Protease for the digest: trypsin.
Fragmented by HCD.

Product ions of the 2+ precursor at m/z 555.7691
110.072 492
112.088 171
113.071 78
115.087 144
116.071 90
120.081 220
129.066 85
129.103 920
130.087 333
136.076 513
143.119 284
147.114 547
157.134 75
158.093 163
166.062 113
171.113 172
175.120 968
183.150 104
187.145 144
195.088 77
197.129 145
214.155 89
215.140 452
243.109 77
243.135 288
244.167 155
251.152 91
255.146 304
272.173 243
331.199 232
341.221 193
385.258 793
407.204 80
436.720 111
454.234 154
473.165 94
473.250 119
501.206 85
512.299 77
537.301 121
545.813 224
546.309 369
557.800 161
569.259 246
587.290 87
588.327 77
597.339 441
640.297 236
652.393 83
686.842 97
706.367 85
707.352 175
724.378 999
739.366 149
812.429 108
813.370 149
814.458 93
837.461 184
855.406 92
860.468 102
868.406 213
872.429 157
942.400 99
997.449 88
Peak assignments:
| m/z | ion |
|---|---|
| 147.11 | y1 |
| 454.23 | y4 |
| 569.26 | y5 |
| 640.30 | y6 |
| 739.37 | y7 |
| 868.41 | y8 |
| 997.45 | y9 |
| 243.14 | b2 |
| 129.10 | y1-H2O |
| 130.09 | y1-NH3 |
| 215.14 | a2 |
| 136.08 | immonium Y |
Peptide call: IEEVAN[Deamidated]GSYK [almost certain, 99%]
Formula: C48H75N11O19; Theoretical neutral mass: 1109.5241 Da; Bond coverage: 7 of 9